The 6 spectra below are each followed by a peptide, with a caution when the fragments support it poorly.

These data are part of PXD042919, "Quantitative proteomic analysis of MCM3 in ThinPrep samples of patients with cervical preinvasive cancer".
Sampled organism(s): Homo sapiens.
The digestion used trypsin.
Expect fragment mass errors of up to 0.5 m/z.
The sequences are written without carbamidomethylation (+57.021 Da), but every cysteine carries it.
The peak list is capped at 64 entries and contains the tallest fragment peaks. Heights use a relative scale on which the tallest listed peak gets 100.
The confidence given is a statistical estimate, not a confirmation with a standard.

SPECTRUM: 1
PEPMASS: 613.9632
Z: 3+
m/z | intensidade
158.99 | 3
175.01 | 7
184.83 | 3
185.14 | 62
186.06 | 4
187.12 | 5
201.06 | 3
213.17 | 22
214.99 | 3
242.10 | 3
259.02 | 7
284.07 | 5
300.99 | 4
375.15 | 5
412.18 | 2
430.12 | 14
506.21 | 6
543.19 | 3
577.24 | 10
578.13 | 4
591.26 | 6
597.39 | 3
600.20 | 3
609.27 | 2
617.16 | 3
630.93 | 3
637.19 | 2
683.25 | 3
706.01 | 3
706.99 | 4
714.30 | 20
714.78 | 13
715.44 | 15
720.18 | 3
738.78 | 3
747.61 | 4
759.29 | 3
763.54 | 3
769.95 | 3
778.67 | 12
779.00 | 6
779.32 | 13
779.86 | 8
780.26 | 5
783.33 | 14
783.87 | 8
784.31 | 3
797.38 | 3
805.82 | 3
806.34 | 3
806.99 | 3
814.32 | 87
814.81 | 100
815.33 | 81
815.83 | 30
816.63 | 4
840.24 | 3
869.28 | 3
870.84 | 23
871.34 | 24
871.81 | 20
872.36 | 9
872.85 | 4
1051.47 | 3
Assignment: VLAEMRE(me)QYEAMAER (confidence 0.60) or VLAEMREQYE(me)AMAER (confidence 0.15) or VLAE(me)MREQYEAMAER (confidence 0.05) or none of these (confidence 0.20)
Same sequence; the site is what is uncertain.
Marked peaks (first sequence): y1 175.01; a2 185.14; b2 213.17; b3 284.07; y3 375.15; y4 506.21; y5 577.24; y5 isotope 578.13; y11²⁺ 714.30; y12²⁺ 779.32; y13²⁺ 814.81; y7 869.28; y14²⁺ 871.34

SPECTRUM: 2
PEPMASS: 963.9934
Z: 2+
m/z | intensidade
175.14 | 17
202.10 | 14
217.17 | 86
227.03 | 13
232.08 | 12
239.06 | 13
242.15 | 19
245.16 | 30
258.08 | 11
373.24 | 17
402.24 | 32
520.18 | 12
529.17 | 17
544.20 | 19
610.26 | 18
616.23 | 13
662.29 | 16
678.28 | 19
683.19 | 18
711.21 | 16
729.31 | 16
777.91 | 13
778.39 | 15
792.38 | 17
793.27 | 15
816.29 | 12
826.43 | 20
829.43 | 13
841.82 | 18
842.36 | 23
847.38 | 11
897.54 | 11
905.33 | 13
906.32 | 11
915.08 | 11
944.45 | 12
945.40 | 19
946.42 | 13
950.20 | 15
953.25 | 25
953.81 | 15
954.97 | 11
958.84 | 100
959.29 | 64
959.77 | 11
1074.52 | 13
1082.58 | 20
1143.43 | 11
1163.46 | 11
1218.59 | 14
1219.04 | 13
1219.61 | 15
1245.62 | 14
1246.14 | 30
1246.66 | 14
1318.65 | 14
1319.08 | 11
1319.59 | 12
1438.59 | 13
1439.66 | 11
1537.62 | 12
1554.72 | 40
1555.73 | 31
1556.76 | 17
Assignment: MIKPFFHSLSEKYSNV (confidence 0.99)
Calculated monoisotopic mass: 1925.9710 Da | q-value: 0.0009 | Cleavage: one end was not made by the enzyme
Marked peaks: a2 217.17; b2-H2O 227.03; y2 232.08; b2 245.16; b3 373.24; y5 610.26; y12²⁺ 729.31; y13²⁺ 777.91; y7 826.43; y10 1163.46; y13 1554.72; y13 isotope 1555.73

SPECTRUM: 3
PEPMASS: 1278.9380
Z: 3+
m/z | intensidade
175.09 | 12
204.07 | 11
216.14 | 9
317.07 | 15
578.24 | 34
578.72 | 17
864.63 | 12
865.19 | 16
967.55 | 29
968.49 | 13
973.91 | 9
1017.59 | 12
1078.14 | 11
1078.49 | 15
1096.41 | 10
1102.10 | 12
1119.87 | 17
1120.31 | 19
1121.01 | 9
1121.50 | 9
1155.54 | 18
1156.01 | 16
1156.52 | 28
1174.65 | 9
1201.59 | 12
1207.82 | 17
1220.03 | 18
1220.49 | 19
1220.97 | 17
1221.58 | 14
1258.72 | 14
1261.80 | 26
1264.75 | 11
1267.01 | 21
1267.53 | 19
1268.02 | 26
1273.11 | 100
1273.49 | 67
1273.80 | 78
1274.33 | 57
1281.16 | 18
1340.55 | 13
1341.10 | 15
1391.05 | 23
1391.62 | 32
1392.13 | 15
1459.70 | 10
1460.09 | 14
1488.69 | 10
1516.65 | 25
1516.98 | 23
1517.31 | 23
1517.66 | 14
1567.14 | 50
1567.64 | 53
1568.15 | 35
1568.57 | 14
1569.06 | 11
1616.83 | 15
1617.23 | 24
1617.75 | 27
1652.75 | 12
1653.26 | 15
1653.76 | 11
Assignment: SQTSQAVTGGHTQIQAGSHTETVEQDRSQ(deam)TVSHGGAR (confidence 0.60) or SQTSQAVTGGHTQIQAGSHTETVEQ(deam)DRSQTVSHGGAR (confidence 0.10) or none of these (confidence 0.30)
Same sequence; the site is what is uncertain.
Marked peaks (first sequence): y1 175.09; b2 216.14; b3 317.07; b12²⁺ 578.24; y16²⁺ 865.19; y32³⁺ 1102.10; b12 1155.54; y22²⁺ 1156.01; y11 1156.52; y23²⁺ 1220.49; precursor-H2O³⁺ 1273.11; b25-H2O²⁺ 1273.80; y25²⁺ 1341.10; y26²⁺ 1391.62; y27²⁺ 1460.09; y28²⁺ 1488.69; y29²⁺ 1516.65; y30²⁺ 1567.14; y31²⁺ 1616.83; b17 1652.75

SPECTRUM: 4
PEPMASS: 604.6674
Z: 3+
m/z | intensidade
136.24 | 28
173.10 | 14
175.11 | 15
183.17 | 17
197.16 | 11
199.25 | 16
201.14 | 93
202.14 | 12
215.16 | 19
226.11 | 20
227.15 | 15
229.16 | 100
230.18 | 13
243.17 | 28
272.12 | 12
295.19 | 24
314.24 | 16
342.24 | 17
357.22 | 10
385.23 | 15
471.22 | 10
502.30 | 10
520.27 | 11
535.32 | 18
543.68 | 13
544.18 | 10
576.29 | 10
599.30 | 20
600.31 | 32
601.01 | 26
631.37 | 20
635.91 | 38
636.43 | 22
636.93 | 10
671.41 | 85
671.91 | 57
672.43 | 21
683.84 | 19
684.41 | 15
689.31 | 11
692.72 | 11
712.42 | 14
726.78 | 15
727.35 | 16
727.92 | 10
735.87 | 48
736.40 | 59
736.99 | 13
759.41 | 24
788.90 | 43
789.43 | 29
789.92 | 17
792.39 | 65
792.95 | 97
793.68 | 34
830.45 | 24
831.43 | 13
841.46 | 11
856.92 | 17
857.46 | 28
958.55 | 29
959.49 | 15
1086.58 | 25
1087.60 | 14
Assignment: VELEAALQQAKEE(me)LAR (confidence 0.75) or VELEAALQQAKE(me)ELAR (confidence 0.10) or none of these (confidence 0.15)
Same sequence; the site is what is uncertain.
Marked peaks (first sequence): y1 175.11; a2 201.14; b2 229.16; a3 314.24; b3 or y3-NH3 342.24; b4 471.22; y4 502.30; y10²⁺ 600.31; y5 631.37; y11²⁺ 635.91; y12²⁺ 671.41; y13²⁺ 735.87; y6 759.41; y14²⁺ 792.39; y7 830.45; y7 isotope 831.43; y15²⁺ 857.46; y8 958.55; y8 isotope 959.49; y9 1086.58; y9 isotope 1087.60

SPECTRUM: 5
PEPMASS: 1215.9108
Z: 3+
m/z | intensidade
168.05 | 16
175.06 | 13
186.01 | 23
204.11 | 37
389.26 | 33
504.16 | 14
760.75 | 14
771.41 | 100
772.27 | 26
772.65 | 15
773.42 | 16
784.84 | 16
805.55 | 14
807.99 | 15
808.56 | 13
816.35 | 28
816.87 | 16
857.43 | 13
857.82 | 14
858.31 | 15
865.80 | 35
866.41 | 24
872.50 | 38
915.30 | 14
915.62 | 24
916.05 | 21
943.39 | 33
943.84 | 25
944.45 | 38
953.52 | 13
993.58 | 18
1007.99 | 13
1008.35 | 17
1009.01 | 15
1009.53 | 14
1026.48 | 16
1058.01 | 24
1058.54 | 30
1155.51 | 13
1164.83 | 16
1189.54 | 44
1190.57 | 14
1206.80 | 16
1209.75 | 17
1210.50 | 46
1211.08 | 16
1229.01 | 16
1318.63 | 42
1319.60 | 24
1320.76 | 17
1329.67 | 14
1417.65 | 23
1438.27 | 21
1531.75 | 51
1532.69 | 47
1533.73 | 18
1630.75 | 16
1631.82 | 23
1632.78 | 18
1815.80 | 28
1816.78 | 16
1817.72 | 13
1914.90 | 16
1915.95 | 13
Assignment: KNHEEEMKEFSN(deam)QVVGQVNVEMDATPGIDLTR (confidence 0.45) or KNHEEEMKEFSNQ(deam)VVGQVNVEMDATPGIDLTR (confidence 0.40) or KN(deam)HEEEMKEFSNQVVGQVNVEMDATPGIDLTR (confidence 0.05)
Same sequence; the site is what is uncertain.
Marked peaks (first sequence): y1 175.06; y3 389.26; y4 504.16; y7 771.41; y7 isotope 772.27; b13²⁺ 816.87; b14²⁺ 866.41; y8 872.50; b15²⁺ 916.05; y9 943.39; b16²⁺ 944.45; y19²⁺ 1007.99; b17²⁺ or b8-H2O 1008.35; b8 1026.48; b18²⁺ 1058.01; y10 1058.54; b9 1155.51; b20²⁺ 1164.83; y11 1189.54; y11 isotope 1190.57; b21²⁺ 1229.01; y12 1318.63; y12 isotope 1319.60; y13 1417.65; b25²⁺ 1438.27; y14 1531.75; y14 isotope 1532.69; y15 1630.75; y17 1815.80; y17 isotope 1816.78; y18 1914.90; y18 isotope 1915.95

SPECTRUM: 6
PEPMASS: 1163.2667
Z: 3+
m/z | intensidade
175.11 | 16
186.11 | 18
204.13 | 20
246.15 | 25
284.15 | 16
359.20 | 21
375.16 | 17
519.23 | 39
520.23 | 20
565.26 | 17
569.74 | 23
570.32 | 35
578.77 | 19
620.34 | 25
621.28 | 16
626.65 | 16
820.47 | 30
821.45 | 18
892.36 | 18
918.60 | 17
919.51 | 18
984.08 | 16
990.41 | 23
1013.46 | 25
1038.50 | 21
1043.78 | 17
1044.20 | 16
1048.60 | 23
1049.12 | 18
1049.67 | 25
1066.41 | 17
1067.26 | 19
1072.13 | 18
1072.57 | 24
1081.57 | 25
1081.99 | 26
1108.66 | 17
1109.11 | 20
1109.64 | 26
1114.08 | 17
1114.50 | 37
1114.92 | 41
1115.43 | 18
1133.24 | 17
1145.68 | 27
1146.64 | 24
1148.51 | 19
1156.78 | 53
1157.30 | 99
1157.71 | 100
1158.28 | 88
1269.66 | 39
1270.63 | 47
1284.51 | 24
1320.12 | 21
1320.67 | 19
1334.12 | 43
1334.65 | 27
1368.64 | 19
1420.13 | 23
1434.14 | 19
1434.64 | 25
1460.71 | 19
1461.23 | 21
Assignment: GQPREPQVYTLPPSQEE(me)M(ox)TKNQVSLTCLVK (confidence 0.15) or GQPREPQVYTLPPSQE(me)EM(ox)TKNQVSLTCLVK (confidence 0.15) or none of these (confidence 0.70)
Same sequence; the site is what is uncertain.
Marked peaks (first sequence): b2 186.11; y2 246.15; y3 359.20; y4 519.23; b10²⁺ 578.77; y5 620.34; y7 820.47; y7 isotope 821.45; b8 892.36; y8 919.51; y17²⁺ 1013.46; b9-NH3 1038.50; b18²⁺ 1049.67; b29³⁺ 1114.92; precursor-H2O³⁺ 1157.30; b11 1269.66; b23²⁺ 1334.65; b25²⁺ 1434.64; y25²⁺ 1461.23